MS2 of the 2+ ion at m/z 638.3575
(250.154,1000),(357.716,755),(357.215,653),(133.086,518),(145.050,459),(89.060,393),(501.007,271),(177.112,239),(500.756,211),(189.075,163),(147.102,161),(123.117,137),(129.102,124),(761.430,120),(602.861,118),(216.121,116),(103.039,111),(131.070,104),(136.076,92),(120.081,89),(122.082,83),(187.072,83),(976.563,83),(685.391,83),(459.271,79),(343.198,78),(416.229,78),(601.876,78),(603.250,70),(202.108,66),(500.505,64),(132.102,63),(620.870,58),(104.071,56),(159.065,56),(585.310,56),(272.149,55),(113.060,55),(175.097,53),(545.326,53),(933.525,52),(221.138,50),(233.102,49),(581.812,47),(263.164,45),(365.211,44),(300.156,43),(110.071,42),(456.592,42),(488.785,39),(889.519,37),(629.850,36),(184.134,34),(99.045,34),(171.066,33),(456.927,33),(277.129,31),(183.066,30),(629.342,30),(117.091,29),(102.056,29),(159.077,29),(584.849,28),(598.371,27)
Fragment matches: 102.056 [E immonium], 132.102 [y1], 136.076 [Y immonium], 159.077 [a2], 187.072 [b2], 300.156 [b3], 343.198 [y3], 488.785 [y8 2+], 545.326 [y9 2+], 598.371 [y5], 629.342 [precursor-H2O 2+], 629.850 [precursor-NH3 2+], 761.430 [y6], 889.519 [y7], 933.525 [b8], 976.563 [y8]
Leading candidate: GELSKYRVPNL, fairly confident
Modifications: none
Chemical formula: C57H94N16O17
Precursor mass error: +1.7 ppm
Source protein: Cyclin-dependent kinase inhibitor 3 (CDKN3, Q16667)
Organism: Homo sapiens
Measured neutral mass: 1274.700 Da

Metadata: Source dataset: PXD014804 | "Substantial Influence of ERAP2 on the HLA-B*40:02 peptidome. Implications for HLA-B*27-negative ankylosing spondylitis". This sample is of Homo sapiens origin. Data were acquired on peptides that had not been treated with a protease. How were the spectra acquired? On Q Exactive, using HCD.